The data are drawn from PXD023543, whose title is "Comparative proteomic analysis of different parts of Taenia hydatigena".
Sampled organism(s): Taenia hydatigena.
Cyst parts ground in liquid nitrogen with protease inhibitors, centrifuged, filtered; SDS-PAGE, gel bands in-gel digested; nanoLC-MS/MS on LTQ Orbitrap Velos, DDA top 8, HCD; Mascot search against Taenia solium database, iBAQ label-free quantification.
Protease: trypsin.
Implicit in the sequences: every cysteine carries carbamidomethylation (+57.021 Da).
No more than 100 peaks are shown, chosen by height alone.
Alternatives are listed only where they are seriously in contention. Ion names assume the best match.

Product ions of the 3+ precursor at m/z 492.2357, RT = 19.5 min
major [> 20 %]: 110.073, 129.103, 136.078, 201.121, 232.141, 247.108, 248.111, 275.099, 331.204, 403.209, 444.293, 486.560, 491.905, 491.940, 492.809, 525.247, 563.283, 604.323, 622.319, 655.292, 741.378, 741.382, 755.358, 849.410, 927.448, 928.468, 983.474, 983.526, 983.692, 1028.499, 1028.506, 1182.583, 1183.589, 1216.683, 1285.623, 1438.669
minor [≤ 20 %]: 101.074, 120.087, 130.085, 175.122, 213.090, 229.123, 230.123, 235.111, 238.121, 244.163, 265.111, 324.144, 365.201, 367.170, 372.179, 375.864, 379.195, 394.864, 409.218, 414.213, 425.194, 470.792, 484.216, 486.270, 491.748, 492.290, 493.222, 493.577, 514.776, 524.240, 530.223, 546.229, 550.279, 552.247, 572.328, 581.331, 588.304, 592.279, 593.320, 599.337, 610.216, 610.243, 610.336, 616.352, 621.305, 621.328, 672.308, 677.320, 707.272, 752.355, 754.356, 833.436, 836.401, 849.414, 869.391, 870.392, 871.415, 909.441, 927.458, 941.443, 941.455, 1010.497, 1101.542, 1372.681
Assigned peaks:
y2+ +GR	232.14
y3+ +V	331.20
y4+ +I	444.29
y5+ +C	604.32
y6+ +H	741.38
y7+ +W	927.46
y8+ +T	1028.51
y9++ +P	563.28
y10+ +G	1182.58
y10+++	394.86
y8-H2O+	1010.50
b2-H2O+	275.10
b5-H2O+	530.22
precursor-NH3+++	486.56
TWH internal	425.19
imm H	110.07
imm Y	136.08
y10+ isotope	1183.59
Peptide candidates:
1. EYGPTWHCIVGR 0.99
Modified residues: only the fixed ones
Chemical formula: C66H95N19O18S
Monoisotopic mass: 1473.6823 Da
Mass error: +2.0 ppm
Intensity explained: 28%
Bond coverage: 9 of 11
Precursor neutral mass: 1473.685 Da
Residues the ladder does not order: E1-Y2, G11-R12